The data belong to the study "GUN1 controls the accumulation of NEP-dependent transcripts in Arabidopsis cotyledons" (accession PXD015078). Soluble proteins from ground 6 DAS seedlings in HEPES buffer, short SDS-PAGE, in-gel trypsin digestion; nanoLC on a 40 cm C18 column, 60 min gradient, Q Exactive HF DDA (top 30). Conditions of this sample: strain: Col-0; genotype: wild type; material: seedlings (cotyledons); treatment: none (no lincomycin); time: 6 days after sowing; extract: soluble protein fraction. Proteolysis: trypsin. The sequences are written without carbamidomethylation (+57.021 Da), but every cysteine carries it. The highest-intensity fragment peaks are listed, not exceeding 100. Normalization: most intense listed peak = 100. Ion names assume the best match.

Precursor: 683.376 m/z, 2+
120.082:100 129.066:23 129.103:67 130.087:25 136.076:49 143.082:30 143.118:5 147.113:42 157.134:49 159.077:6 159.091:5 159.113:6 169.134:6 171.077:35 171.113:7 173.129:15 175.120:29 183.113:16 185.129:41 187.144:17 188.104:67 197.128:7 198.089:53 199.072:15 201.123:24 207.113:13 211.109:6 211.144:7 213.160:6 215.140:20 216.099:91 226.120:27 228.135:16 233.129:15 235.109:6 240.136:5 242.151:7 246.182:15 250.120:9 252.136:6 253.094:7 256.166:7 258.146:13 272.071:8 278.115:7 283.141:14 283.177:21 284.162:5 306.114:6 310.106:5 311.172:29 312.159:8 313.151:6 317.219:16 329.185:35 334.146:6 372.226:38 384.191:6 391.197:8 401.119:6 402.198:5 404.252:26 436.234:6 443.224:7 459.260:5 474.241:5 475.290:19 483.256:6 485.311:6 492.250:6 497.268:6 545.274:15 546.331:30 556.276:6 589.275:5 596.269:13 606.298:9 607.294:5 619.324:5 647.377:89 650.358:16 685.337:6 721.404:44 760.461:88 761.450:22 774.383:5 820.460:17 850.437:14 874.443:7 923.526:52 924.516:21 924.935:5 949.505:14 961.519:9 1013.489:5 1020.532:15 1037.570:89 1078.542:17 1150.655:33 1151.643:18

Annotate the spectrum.
- 147.113: y1 +K
- 246.182: y2 +V
- 317.219: y3 +A
- 404.252: y4 +S
- 475.290: y5 +A
- 546.331: y6 +A
- 647.377: y7 +T
- 760.461: y8 +L
- 923.526: y9 +Y
- 1037.570: y10 +N
- 1150.655: y11 +L
- 216.099: b2 +NT
- 329.185: b3 +L
- 443.224: b4 +N
- 606.298: b5 +Y
- 129.103: y1-18
- 130.087: y1-17
- 372.226: y8-17^2
- 1020.532: y10-17
- 198.089: b2-18
- 199.072: b2-17
- 311.172: b3-18
- 312.159: b3-17
- 874.443: b8-17
- 188.104: a2
- 143.082: internal-AA
- 143.118: internal-AV-28
- 159.077: internal-AS
- 171.113: internal-AV
- 187.144: internal-TL-28
- 197.128: internal-TL-18
- 215.140: internal-TL
- 228.135: internal-LN
- 240.136: internal-SAV-18
- 250.120: internal-NY-28
- 258.146: internal-SAV
- 278.115: internal-NY
- 391.197: internal-LNY
- 492.250: internal-TLNY
- 136.076: immonium Y

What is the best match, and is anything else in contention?
1) NTLNYLTAASAVK (0.99)

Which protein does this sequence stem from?
(thale cress) hypothetical protein (At1g75460, A0A178W5M9), residues 259 to 271 (shared; other genes: 2).

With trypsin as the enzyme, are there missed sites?
Count: 0.

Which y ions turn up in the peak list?
y1, y2, y3, y4, y5, y6, y7, y8, y9, y10 and y11.